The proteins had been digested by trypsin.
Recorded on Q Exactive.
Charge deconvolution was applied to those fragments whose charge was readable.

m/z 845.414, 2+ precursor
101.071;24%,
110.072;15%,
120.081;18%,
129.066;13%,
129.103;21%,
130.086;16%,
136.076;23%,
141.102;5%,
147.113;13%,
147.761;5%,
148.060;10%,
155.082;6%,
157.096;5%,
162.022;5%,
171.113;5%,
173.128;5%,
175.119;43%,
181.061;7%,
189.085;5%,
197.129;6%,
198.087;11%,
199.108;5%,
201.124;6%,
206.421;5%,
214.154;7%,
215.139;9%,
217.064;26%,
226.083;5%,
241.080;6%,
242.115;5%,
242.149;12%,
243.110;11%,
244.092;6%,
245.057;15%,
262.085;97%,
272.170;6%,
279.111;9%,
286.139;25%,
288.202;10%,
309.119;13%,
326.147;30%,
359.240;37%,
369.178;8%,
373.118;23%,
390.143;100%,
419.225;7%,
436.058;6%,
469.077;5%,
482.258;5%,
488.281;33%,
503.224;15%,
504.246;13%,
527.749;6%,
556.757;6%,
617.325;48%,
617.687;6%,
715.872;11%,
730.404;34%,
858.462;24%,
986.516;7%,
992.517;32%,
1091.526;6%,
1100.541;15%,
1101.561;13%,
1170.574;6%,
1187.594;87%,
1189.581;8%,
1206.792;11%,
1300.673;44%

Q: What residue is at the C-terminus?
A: Arginine, R.

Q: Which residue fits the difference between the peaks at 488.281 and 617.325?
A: The gap comes to 129.044. The residue that fits is glutamate (E), residue mass 129.043.

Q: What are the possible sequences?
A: M[+15.9949]NQLSNQQIEEALR
Reliability: secure, 99%

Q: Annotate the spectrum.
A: {"101.071": "Q immonium", "173.128": "int(LS-28)", "175.119": "y1", "198.087": "b2-64", "201.124": "int(LS)", "214.154": "int(QL-28)", "242.149": "int(QL)", "243.110": "int(NQ)", "245.057": "b2-17", "262.085": "b2", "288.202": "y2", "326.147": "b3-64", "359.240": "y3", "373.118": "b3-17", "390.143": "b3", "488.281": "y4", "503.224": "b4", "617.325": "y5", "730.404": "y6", "858.462": "y7", "986.516": "y8", "1170.574": "y10-17", "1187.594": "y10", "1300.673": "y11"}

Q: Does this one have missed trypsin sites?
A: No, none.

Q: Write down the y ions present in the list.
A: y1, y2, y3, y4, y5, y6, y7, y8, y10 and y11.